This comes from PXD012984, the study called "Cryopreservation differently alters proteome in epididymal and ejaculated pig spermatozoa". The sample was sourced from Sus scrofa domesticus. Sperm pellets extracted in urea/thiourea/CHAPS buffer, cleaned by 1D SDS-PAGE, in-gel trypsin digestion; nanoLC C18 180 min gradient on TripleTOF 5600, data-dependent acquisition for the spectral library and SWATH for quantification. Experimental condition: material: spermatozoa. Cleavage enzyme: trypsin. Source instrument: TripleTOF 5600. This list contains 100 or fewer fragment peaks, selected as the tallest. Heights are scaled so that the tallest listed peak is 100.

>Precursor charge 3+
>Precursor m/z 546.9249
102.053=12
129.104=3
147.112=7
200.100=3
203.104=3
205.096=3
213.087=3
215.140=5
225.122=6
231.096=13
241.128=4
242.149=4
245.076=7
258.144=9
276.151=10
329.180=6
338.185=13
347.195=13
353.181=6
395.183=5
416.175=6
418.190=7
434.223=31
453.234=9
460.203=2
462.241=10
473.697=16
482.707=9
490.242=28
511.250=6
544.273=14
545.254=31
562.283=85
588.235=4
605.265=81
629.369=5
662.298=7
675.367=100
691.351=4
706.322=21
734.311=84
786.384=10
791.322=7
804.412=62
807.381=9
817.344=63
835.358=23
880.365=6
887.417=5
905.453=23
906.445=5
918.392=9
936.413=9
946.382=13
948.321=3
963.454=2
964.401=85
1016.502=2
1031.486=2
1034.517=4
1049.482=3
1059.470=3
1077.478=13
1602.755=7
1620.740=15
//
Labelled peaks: 147.112: y(1) +K | 276.151: y(2) +E | 347.195: y(3) +A | 434.223: y(4) +S | 562.283: y(5) +Q | 675.367: y(6) +I | 338.185: y(6)^2 | 804.412: y(7) +E | 905.453: y(8) +T | 453.234: y(8)^2 | 1034.517: y(9) +E | 490.242: b(4) | 605.265: b(5) +D | 734.311: b(6) +E | 835.358: b(7) +T | 418.190: b(7)^2 | 964.401: b(8) +E | 482.707: b(8)^2 | 1077.478: b(9) +I | 129.104: y(1)-H2O | 258.144: y(2)-H2O | 329.180: y(3)-H2O | 544.273: y(5)-H2O | 545.254: y(5)-NH3 | 786.384: y(7)-H2O | 1016.502: y(9)-H2O | 588.235: b(5)-NH3 | 817.344: b(7)-H2O | 946.382: b(8)-H2O | 473.697: b(8)-H2O^2 | 1059.470: b(9)-H2O | 203.104: ET-CO internal | 205.096: GF internal | 213.087: ET-H2O internal | 231.096: ET internal | 242.149: IQ internal | 245.076: DE internal | 416.175: QSAE internal | 102.053: imm(E)
Possible peptides:
1. REGFDETEIQSAEK (99%)
Mods: none | Calculated mass: 1637.7533 Da | Precursor error: -0.3 ppm | Intensity explained: 85% | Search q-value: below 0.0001